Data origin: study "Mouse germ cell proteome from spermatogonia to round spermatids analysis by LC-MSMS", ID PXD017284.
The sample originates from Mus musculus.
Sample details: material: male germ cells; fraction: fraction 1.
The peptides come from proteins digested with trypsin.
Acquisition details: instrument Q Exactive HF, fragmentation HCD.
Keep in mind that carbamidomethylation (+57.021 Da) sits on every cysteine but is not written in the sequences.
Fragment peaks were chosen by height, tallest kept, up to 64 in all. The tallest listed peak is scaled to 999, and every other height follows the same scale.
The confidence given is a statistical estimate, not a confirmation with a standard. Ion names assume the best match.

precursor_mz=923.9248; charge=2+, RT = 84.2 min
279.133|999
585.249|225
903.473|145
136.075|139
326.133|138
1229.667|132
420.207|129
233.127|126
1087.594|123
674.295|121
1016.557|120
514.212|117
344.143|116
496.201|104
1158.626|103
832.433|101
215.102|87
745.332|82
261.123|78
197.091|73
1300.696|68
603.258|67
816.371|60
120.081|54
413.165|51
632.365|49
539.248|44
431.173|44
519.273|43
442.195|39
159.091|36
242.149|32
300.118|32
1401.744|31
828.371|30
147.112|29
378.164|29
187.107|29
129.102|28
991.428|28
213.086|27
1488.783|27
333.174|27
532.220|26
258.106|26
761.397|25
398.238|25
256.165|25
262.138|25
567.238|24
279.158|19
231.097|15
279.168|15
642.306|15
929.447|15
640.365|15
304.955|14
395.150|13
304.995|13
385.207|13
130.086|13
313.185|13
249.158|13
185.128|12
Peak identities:
y2 +PY	279.133
y3 +Y	442.195
y4 +P	539.248
b3 +AAL	256.165
b6 +QEE	642.306
b8 +AD	828.371
b9 +Y	991.428
y2-H2O	261.123
int(ALQ)	313.185
F immonium	120.081
Y immonium	136.075
What it could be:
  AALQEEADYFGIPYPY 90%
Modified residues: none; Chemical formula: C88H119N17O27; Error: -6.0 ppm; Matched intensity: 32%; Order not shown by the fragments: A1-L3, Q4-E6, A7-D8, F10-I12, P15-Y16